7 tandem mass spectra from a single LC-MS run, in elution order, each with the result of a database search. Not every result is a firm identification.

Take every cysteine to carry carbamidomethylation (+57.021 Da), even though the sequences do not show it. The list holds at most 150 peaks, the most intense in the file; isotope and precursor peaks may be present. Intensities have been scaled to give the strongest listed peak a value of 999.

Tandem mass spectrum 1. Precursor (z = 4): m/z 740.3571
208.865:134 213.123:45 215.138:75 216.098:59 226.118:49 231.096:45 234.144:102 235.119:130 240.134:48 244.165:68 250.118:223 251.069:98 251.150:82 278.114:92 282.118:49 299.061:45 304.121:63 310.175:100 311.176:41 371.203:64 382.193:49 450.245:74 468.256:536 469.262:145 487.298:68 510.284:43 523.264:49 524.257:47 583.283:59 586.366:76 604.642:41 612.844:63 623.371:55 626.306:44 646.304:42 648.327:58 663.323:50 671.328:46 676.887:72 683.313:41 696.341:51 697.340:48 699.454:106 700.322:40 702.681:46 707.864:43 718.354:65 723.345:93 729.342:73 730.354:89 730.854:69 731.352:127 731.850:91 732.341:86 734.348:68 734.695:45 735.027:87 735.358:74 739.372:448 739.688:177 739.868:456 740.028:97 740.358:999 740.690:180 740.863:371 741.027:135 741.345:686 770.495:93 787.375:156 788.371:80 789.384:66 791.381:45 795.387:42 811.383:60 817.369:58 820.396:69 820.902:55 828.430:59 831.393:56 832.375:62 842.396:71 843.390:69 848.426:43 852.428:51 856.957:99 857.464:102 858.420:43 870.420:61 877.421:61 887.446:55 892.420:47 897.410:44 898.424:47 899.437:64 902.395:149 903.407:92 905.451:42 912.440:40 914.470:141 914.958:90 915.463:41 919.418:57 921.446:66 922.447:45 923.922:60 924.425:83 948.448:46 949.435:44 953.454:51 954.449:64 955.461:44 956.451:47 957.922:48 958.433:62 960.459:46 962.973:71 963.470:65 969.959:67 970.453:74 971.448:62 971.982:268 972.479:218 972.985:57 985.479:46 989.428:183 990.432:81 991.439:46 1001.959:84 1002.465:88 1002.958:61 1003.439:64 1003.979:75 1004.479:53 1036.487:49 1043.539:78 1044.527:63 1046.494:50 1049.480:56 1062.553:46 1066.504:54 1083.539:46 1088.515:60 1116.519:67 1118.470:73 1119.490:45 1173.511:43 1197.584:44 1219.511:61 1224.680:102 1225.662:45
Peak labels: none made
Call: unidentified

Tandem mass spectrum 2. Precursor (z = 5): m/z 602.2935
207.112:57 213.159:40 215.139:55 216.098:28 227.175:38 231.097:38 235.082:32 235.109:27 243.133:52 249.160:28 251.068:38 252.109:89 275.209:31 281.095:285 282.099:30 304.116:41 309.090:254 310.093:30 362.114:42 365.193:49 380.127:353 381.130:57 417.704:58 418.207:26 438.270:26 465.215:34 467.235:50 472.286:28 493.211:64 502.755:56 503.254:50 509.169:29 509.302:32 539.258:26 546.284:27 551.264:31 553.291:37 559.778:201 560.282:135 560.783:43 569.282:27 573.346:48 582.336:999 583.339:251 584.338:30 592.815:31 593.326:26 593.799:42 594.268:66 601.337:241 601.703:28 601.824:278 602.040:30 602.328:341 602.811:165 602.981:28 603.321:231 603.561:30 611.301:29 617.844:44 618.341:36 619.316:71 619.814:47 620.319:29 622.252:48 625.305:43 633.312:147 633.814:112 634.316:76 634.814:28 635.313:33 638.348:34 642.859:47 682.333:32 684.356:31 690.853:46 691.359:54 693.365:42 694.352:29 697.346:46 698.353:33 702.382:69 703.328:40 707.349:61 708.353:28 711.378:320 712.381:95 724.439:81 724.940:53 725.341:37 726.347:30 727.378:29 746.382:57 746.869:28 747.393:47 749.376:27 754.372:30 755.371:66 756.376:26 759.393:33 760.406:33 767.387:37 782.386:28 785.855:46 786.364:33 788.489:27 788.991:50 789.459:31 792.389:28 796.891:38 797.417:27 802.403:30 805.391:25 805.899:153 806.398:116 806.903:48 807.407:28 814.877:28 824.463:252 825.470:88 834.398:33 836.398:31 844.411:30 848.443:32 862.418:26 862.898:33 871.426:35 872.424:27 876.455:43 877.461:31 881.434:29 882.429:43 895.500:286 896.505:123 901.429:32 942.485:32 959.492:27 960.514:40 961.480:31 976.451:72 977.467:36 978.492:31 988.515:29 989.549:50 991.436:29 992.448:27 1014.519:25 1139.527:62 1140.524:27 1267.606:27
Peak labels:
ion	m/z
y2 +KK	275.209
y3 +Y	438.270
y4 +A	509.302
y5 +E	638.348
y6 +E	767.387
y7 +D	882.429
y9 +EQ	1139.527
y10 +K	1267.606
y11(2+) +L	690.853
y12(2+) +E	755.371
y13(2+) +T	805.899
y14(2+) +M	871.426
y22(3+)	881.434
b2 +NH	252.109
b3 +I	365.193
b5 +FG	569.282
b6 +Q	697.346
b7 +H	834.398
b7(2+)	417.704
b8(2+) +V	467.235
b9(2+) +A	502.755
b10(2+) +N	559.778
b11(2+) +F	633.312
y6-H2O	749.376
y10-H2O(2+)	625.305
y11-NH3(2+)	682.333
y12-H2O(2+)	746.382
y12-NH3(2+)	746.869
y13-H2O(2+)	796.891
y14-H2O(2+)	862.418
y14-NH3(2+)	862.898
b2-NH3	235.082
b5-H2O	551.264
b7(2+) 13C	418.207
b9(2+) 13C	503.254
b10(2+) 13C	560.282
b10(2+) 13C2	560.783
b11(2+) 13C	633.814
b11(2+) 13C2	634.316
b11(2+) 13C3	634.814
y11(2+) 13C	691.359
b6 13C	698.353
y13(2+) 13C	806.398
y13(2+) 13C2	806.903
y13(2+) 13C3	807.407
y9 13C	1140.524
Call: NHIFGQHVANFMTELKEQDEEAYKK as its M+1 isotope
ID confidence: 0.99
Residues whose order the peaks leave open: N1-H2, F4-G5, E17-Q18

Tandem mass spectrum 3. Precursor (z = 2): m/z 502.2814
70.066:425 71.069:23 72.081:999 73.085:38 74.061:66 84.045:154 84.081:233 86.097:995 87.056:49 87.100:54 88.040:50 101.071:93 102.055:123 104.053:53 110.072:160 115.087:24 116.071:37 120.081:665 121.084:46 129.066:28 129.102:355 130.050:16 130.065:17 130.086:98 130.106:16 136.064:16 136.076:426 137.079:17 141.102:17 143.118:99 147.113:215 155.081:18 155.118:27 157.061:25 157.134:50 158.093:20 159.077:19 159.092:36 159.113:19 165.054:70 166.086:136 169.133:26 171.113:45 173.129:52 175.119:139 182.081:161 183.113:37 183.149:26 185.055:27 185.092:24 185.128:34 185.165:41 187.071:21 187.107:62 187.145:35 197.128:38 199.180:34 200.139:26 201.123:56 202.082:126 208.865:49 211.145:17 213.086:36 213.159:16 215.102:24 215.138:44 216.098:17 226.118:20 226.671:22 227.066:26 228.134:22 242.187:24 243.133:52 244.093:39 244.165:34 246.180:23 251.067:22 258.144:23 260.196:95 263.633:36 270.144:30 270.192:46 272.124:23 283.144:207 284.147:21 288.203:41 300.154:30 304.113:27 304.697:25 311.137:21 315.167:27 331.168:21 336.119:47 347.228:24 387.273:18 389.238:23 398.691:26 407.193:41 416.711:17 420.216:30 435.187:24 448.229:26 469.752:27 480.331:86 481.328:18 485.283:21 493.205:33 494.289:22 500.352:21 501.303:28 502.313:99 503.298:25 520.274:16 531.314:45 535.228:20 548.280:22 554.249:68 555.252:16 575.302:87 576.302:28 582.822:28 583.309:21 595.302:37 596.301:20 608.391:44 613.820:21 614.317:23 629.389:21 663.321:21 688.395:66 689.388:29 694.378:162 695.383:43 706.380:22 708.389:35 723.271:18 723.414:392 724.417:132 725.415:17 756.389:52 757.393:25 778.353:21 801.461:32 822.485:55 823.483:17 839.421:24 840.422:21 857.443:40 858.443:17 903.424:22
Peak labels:
ion	m/z
y1 +K	147.113
y3 +LE	389.238
y5 +GE	575.302
y6 +L	688.395
y7 +L	801.461
b2 +SN	202.082
b3 +L	315.167
b6 +LGE	614.317
y1-H2O	129.102
y1-NH3	130.086
y2-H2O	258.144
b2-NH3	185.055
b8-NH3	839.421
immonium E-H2O	84.045
immonium K-NH3	84.081
immonium L/I	86.097
immonium N	87.056
immonium E	102.055
immonium L/I 13C	87.100
y5 13C	576.302
b8-NH3 13C	840.422
Call: SNLLGELEK as its M+1 isotope
ID confidence: 0.45

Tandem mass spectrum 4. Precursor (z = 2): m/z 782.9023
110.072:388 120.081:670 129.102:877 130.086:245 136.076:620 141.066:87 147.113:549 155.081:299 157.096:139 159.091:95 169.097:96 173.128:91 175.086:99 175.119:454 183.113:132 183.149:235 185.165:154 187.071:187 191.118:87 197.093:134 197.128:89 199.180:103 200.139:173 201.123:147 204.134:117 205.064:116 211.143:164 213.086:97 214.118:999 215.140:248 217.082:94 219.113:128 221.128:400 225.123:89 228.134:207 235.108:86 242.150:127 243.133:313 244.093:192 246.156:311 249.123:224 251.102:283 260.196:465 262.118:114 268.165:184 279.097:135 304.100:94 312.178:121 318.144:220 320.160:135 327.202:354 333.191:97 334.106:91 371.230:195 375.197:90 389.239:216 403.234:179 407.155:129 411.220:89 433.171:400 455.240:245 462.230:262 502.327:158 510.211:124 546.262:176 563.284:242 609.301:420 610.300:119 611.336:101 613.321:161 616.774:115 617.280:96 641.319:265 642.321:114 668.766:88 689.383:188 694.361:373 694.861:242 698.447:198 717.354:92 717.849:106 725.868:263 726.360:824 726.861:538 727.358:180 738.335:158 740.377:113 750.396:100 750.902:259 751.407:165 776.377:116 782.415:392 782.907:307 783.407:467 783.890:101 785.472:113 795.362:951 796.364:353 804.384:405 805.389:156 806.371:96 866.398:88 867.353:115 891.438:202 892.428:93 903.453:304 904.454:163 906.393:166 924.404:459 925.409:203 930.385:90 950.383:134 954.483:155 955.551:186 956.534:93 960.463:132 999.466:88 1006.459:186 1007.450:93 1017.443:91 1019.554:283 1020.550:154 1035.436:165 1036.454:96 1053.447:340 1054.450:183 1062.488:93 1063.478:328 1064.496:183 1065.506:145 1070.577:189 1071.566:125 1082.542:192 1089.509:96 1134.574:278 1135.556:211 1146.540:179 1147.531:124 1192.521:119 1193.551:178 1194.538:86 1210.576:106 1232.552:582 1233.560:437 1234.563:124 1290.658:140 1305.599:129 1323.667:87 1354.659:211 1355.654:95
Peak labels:
ion	m/z
y1 +K	147.113
y2 +L	260.196
y3 +E	389.239
y4 +I	502.327
y6 +PV	698.447
y7 +S	785.472
y9 +SM[+15.9949]	1019.554
y10 +N[+0.9840]	1134.574
y12 +GY	1354.659
y13(2+) +P	726.360
b2 +IP	211.143
b3 +G	268.165
b5 +YN[+0.9840]	546.262
b8 +SM[+15.9949]S	867.353
b10 +PV	1063.478
b12 +IE	1305.599
y1-H2O	129.102
y1-NH3	130.086
y3-H2O	371.230
y9-CH4SO	955.551
y10-CH4SO	1070.577
y12-CH4SO	1290.658
y13-CH4SO(2+)	694.361
y13-H2O(2+)	717.354
y13-NH3(2+)	717.849
a2	183.149
p-CH4SO(2+)	750.902
int. PGY	318.144
int. PGYN[+0.9840]	433.171
immonium Y	136.076
y13-CH4SO(2+) 13C	694.861
y13(2+) 13C	726.861
y13(2+) 13C2	727.358
p-CH4SO(2+) 13C	751.407
y9 13C	1020.550
y12 13C	1355.654
Call: IPGYN[+0.9840]SM[+15.9949]SPVIELK
ID confidence: 0.99
Residues whose order the peaks leave open: S6-M7, P9-V10

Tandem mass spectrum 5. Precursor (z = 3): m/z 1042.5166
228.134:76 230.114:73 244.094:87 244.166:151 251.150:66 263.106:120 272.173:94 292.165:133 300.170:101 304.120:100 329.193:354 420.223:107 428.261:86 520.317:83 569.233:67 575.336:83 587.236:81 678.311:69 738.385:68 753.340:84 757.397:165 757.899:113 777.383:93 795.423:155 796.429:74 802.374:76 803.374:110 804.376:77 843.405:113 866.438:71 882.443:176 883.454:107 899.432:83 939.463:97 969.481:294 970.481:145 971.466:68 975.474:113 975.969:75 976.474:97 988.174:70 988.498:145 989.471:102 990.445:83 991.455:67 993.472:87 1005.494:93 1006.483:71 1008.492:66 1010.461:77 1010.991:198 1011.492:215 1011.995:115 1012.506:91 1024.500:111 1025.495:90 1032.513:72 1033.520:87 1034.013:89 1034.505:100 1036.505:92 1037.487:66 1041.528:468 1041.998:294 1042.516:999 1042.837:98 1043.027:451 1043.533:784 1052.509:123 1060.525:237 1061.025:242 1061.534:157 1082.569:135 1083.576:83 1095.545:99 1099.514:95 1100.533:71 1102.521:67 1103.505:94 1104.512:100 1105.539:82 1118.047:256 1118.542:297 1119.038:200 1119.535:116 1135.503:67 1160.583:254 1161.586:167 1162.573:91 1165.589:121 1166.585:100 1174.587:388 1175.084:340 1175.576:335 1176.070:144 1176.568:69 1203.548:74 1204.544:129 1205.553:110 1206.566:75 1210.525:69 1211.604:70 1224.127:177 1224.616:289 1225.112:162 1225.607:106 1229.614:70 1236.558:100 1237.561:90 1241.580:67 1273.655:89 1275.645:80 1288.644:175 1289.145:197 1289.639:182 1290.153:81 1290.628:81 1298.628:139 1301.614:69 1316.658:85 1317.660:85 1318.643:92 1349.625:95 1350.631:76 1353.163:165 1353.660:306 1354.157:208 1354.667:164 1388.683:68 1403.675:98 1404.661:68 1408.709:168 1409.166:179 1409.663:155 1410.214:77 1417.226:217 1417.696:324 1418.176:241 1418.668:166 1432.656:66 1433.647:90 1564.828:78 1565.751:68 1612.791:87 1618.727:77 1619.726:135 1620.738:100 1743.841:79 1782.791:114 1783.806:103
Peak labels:
ion	m/z
y2 +PR	272.173
y9	1095.545
y12(2+) +YVR	757.397
y16(2+)	975.474
y17(2+) +A	1010.991
y18(2+) +V	1060.525
y19(2+) +D	1118.047
y20(2+) +L	1174.587
y21(2+) +V	1224.127
y22(2+) +E	1288.644
y23(2+) +E	1353.163
b2 +YK	292.165
b3 +Q	420.223
b5 +EE	678.311
b6 +V	777.383
b8 +LD	1005.494
y20-H2O(2+)	1165.589
b17-H2O(2+)	1006.483
b24-H2O(2+)	1418.176
p-NH3(3+)	1036.505
y12(2+) 13C	757.899
y16(2+) 13C	975.969
y16(2+) 13C2	976.474
y17(2+) 13C	1011.492
y17(2+) 13C2	1011.995
y18(2+) 13C	1061.025
y18(2+) 13C2	1061.534
y19(2+) 13C	1118.542
y19(2+) 13C2	1119.038
y19(2+) 13C3	1119.535
y20(2+) 13C	1175.084
y20(2+) 13C2	1175.576
y20(2+) 13C3	1176.070
y22(2+) 13C	1289.145
y22(2+) 13C2	1289.639
y23(2+) 13C	1353.660
y23(2+) 13C2	1354.157
y23(2+) 13C3	1354.667
b24-H2O(2+) 13C	1418.668
Call: YKQEEVLDVASYADYVRPYSFSELPR as its M+1 isotope
ID confidence: 0.90
Residues whose order the peaks leave open: Y1-K2, S11-D14, Y15-R17, P18-L24, P25-R26

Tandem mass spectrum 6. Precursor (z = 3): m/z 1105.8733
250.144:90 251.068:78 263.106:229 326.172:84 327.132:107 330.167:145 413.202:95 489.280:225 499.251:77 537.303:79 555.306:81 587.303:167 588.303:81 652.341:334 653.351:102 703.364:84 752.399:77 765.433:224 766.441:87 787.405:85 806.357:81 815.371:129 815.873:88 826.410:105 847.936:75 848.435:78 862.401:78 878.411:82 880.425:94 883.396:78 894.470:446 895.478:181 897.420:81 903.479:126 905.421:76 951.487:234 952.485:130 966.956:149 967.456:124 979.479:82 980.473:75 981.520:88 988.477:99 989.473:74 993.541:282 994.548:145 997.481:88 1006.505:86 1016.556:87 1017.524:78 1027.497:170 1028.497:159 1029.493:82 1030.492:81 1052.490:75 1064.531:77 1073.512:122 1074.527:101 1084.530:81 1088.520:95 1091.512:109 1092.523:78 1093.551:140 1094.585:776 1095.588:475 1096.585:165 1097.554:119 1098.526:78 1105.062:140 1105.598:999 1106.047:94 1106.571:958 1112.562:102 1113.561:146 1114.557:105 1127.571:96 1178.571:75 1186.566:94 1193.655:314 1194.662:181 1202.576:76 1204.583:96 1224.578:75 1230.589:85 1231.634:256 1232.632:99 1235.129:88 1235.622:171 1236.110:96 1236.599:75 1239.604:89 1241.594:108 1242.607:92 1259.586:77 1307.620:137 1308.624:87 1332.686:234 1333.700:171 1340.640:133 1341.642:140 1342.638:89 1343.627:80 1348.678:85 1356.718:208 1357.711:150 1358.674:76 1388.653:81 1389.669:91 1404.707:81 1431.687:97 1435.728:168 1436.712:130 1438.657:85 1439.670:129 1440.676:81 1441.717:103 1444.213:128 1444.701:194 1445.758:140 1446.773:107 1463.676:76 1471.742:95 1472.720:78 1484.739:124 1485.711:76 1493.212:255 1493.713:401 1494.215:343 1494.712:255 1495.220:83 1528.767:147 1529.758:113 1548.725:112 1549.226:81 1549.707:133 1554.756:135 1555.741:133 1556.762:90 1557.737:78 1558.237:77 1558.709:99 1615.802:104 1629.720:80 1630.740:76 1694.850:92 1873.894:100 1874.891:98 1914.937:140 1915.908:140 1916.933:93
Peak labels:
ion	m/z
y5	489.280
y6 +Y	652.341
y7 +L	765.433
y8 +E	894.470
y9 +V	993.541
y10 +T	1094.585
y11 +V	1193.655
y12 +Y	1356.718
y13 +D	1471.742
y14 +G	1528.767
y15 +S	1615.802
y17(2+) +GS	880.425
y19 +GG	1873.894
y24(2+)	1259.586
y29(2+)	1493.212
y30(2+) +E	1557.737
b3 +TVE	330.167
b13	1441.717
y25-NH3(2+)	1307.620
y30-H2O(2+)	1548.725
b21-H2O(2+)	1052.490
b24-NH3(2+)	1202.576
int. VEP	326.172
int. VEPS	413.202
y6 13C	653.351
y7 13C	766.441
y8 13C	895.478
y9 13C	994.548
y10 13C	1095.588
y10 13C2	1096.585
y11 13C	1194.662
y12 13C	1357.711
y29(2+) 13C	1493.713
y29(2+) 13C2	1494.215
y29(2+) 13C3	1494.712
y14 13C	1529.758
y30-H2O(2+) 13C	1549.226
y30(2+) 13C	1558.237
y19 13C	1874.891
Call: TVEPSGLLFHTQMGGGSSGDYVTVELYGGSLR as its M+1 isotope
ID confidence: 0.99
Residues whose order the peaks leave open: T1-V2, P4-L8, F9-M13, G16-S17, G28-R32

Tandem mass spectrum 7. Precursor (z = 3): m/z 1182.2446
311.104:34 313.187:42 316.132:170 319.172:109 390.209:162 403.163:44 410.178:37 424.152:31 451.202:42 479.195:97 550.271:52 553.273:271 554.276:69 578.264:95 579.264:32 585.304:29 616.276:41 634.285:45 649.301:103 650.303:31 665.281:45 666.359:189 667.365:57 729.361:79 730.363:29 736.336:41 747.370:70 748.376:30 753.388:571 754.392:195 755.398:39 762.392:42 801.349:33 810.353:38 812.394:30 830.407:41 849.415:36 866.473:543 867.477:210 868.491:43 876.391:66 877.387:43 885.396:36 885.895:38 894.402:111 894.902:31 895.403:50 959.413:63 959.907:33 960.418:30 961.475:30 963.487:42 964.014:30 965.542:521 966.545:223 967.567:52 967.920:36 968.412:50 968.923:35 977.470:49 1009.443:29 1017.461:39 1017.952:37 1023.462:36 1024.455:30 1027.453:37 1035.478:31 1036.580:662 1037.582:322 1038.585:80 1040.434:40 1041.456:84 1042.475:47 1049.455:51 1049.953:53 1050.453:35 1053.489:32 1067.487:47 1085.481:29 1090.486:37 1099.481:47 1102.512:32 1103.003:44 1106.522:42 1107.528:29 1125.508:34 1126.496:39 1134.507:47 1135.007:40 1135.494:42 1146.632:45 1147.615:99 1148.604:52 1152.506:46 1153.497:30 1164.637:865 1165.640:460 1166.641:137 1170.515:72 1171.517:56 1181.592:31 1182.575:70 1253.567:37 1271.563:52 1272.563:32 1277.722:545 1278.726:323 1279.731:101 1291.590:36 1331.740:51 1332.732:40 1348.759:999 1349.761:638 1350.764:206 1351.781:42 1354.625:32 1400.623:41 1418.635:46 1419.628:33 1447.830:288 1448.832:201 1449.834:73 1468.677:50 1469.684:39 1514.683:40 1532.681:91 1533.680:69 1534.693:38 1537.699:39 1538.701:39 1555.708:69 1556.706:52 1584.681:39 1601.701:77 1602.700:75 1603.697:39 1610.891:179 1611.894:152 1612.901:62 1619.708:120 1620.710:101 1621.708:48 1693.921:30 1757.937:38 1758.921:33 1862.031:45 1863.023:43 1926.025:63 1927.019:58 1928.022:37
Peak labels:
ion	m/z
y3 +SGR	319.172
y4 +A	390.209
y5 +Y	553.273
y6 +L	666.359
y7 +S	753.388
y8 +L	866.473
y9 +V	965.542
y10 +A	1036.580
y11 +Q	1164.637
y12 +I	1277.722
y13 +A	1348.759
y14 +V	1447.830
y15 +Y	1610.891
y16 +M[+15.9949]	1757.937
y18 +PA	1926.025
b7	894.402
b9 +FE	1170.515
b10 +T	1271.563
b11 +F	1418.635
b12 +N	1532.681
b13 +S	1619.708
b13(2+)	810.353
b16(2+) +PAM[+15.9949]	967.920
b17(2+) +Y	1049.455
b19(2+) +VA	1134.507
y11-H2O	1146.632
y11-NH3	1147.615
y13-NH3	1331.740
y16-CH4SO	1693.921
b3-H2O	403.163
b7-H2O	876.391
b8-H2O	1023.462
b9-H2O	1152.506
b11-H2O	1400.623
b13-H2O	1601.701
b13-H2O(2+)	801.349
b15-H2O(2+)	885.396
b16-NH3(2+)	959.413
b19-H2O(2+)	1125.508
int. M[+15.9949]Y	311.104
int. AIQ	313.187
int. PAM[+15.9949]	316.132
int. M[+15.9949]YV	410.178
int. PAM[+15.9949]Y	479.195
int. PAM[+15.9949]YV	578.264
int. PAM[+15.9949]YVA	649.301
y5 13C	554.276
int. PAM[+15.9949]YV 13C	579.264
int. PAM[+15.9949]YVA 13C	650.303
y6 13C	667.365
y7 13C	754.392
y7 13C2	755.398
y8 13C	867.477
b7-H2O 13C	877.387
b15-H2O(2+) 13C	885.895
b7 13C	895.403
b16-NH3(2+) 13C	959.907
y9 13C	966.545
y10 13C	1037.582
y10 13C2	1038.585
b17(2+) 13C	1049.953
b17(2+) 13C2	1050.453
b19(2+) 13C	1135.007
y11 13C	1165.640
y11 13C2	1166.641
b9 13C	1171.517
b10 13C	1272.563
y12 13C	1278.726
y12 13C2	1279.731
y13-NH3 13C	1332.732
y13 13C	1349.761
y13 13C2	1350.764
b11 13C	1419.628
y14 13C	1448.832
y14 13C2	1449.834
b12 13C	1533.680
b12 13C2	1534.693
b13-H2O 13C	1602.700
b13-H2O 13C2	1603.697
y15 13C	1611.894
y15 13C2	1612.901
b13 13C	1620.710
b13 13C2	1621.708
y18 13C	1927.019
y18 13C2	1928.022
Call: EKM[+31.9898]TQIMFETFNSPAM[+15.9949]YVAIQAVLSLYASGR
ID confidence: 0.85
Residues whose order the peaks leave open: E1-M7, F8-E9, P14-A15, S29-R31

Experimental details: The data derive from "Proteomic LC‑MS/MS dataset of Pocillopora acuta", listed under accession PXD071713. The material is from Pocillopora acuta. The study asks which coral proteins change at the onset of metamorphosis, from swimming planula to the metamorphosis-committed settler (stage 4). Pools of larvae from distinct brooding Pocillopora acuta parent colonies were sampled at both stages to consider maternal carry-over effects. Sample details: material: whole larvae (pool of 10); time: stage 4 settler. Digested with trypsin. Mass spectrometer Q Exactive HF, fragmentation HCD.